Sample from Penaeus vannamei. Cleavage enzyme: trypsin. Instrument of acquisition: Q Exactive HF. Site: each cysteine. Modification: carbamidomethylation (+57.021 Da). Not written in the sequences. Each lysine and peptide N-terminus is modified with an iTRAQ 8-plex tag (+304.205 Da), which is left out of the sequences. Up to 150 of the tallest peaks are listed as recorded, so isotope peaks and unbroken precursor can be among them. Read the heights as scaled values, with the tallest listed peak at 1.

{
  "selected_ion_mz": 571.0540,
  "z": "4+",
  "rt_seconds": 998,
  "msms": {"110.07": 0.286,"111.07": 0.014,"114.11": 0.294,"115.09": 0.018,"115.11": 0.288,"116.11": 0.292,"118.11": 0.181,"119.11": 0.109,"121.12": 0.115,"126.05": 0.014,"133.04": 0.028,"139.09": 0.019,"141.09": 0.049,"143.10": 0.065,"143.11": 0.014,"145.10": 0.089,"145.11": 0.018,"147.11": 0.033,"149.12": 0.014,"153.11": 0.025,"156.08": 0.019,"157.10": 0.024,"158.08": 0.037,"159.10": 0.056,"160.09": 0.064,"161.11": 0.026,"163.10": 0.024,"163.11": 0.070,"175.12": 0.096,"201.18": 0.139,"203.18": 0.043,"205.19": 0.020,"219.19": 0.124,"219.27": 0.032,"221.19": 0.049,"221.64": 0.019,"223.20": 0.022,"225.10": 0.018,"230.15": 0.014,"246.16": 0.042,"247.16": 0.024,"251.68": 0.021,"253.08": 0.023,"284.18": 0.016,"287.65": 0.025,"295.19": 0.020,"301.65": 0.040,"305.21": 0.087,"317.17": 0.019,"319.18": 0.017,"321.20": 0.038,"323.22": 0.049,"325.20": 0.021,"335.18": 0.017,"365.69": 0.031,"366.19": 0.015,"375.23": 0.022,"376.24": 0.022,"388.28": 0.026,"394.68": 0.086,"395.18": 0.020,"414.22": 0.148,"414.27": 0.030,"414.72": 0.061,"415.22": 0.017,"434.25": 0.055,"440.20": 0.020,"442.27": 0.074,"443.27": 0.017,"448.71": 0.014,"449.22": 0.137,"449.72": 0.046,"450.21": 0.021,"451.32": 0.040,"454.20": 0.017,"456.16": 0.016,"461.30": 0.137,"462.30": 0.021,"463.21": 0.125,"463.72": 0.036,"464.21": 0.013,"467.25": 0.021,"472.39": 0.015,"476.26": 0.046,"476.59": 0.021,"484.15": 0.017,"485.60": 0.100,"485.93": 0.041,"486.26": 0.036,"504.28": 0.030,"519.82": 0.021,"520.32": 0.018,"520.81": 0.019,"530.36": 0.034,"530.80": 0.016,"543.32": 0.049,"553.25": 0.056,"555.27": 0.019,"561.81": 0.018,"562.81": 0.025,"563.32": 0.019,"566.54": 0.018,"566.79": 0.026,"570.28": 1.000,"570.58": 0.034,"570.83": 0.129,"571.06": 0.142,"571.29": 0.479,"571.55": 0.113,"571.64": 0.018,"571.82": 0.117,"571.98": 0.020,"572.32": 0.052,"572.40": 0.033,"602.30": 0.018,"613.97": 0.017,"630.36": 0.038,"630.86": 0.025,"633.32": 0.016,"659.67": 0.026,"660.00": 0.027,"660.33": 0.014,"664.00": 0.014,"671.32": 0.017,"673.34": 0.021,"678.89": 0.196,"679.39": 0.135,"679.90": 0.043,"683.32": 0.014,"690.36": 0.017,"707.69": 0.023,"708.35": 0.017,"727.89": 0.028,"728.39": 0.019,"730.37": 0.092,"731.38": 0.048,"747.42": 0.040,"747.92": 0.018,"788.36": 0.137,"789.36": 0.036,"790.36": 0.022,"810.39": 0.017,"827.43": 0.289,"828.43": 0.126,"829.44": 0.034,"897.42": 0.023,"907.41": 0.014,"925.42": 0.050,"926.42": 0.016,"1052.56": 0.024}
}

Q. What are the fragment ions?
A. 110.07 (imm H); 111.07 (imm H isotope); 114.11 (tag reporter); 115.11 (tag reporter); 116.11 (tag reporter); 118.11 (tag reporter); 119.11 (tag reporter); 121.12 (tag reporter); 133.04 (imm C(cam)); 175.12 (y1); 221.64 (b1(2+)); 301.65 (b2(2+)); 305.21 (whole tag); 317.17 (y5(2+)); 365.69 (y6(2+)); 366.19 (y6(2+) isotope); 375.23 (y3); 394.68 (b4(2+)); 414.22 (y7(2+)); 414.27 (a1); 414.72 (y7(2+) isotope); 415.22 (y7(2+) 2nd isotope); 442.27 (b1); 443.27 (b1 isotope); 454.20 (b5-H2O(2+)); 463.21 (b5(2+)); 463.72 (b5(2+) isotope); 485.60 (b7(3+)); 485.93 (b7(3+) isotope); 486.26 (y4-H2O); 504.28 (y4); 566.54 (precursor-H2O(4+)); 566.79 (precursor-NH3(4+)); 602.30 (b2); 613.97 (y13(3+)); 630.36 (y8(2+)); 630.86 (y8(2+) isotope); 633.32 (y5); 673.34 (b3); 678.89 (y9(2+)); 679.39 (y9(2+) isotope); 679.90 (y9(2+) 2nd isotope); 727.89 (b7(2+)); 730.37 (y6); 731.38 (y6 isotope); 747.42 (y10(2+)); 788.36 (b4); 789.36 (b4 isotope); 810.39 (y7-NH3); 827.43 (y7); 828.43 (y7 isotope); 829.44 (y7 2nd isotope); 907.41 (b5-H2O); 925.42 (b5); 926.42 (b5 isotope)

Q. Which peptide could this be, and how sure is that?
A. HCADHPKPPEETVR
Estimated confidence: 99%

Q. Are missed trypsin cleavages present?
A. No, none.

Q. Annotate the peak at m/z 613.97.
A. The ion observed at m/z 613.97 is y13(3+). It represents the last 13 residues (CADHPKPPEETVR), charge 3+.

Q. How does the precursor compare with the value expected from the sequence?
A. By calculation the m/z is 571.0546, which means an error of -1.1 ppm.